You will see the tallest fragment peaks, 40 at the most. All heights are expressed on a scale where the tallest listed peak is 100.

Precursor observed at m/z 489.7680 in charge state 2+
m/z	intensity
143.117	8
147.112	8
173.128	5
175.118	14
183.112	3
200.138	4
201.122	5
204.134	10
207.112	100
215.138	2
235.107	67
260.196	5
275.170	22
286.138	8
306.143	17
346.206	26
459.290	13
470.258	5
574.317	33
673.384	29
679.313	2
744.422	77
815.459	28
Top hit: YAAVDIAAGK (almost certain, 99%)
Mods: none
Chemical formula: C44H71N11O14
Intensity explained: 89%
Backbone bonds with an ion: 9 of 9
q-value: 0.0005
Precursor neutral mass: 977.521 Da
Fragment ions: y1 at 147.112; y2 at 204.134; y3 at 275.170; y4 at 346.206; y5 at 459.290; y6 at 574.317; y7 at 673.384; y8 at 744.422; y9 at 815.459; b2 at 235.107; b3 at 306.143; a2 at 207.112; internal AVD at 286.138

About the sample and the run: Enzyme: trypsin. Run on Q Exactive HF.